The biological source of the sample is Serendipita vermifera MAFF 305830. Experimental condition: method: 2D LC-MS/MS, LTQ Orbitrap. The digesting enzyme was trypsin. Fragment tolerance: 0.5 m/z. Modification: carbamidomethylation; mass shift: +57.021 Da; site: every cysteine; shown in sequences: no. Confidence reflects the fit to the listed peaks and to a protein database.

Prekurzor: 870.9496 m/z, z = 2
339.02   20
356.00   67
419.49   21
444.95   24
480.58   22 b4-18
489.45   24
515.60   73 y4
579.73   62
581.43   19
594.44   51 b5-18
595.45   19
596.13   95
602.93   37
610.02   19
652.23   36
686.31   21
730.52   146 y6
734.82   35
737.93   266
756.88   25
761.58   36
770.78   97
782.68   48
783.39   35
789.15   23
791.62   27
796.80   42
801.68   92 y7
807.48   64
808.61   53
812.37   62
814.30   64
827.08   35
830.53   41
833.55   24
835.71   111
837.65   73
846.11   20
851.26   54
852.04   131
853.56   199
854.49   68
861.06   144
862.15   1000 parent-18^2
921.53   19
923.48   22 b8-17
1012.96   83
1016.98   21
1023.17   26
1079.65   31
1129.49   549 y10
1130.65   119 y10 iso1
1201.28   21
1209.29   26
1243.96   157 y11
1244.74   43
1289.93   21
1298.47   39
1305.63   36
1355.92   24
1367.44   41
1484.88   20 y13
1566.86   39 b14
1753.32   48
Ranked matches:
  QQIQNPCAAQSNILR (99%)
Molecular formula: C71H121N25O24S | Monoisotopic mass: 1739.8737 Da | Error: +6.3 ppm | From protein: Protein ROT1 (M408DRAFT_328704, A0A0C2XK49) | Neutral mass: 1739.885 Da | Order not fixed by the main ion series: I3-Q4, P6-A8, Q10-S11, N12-L14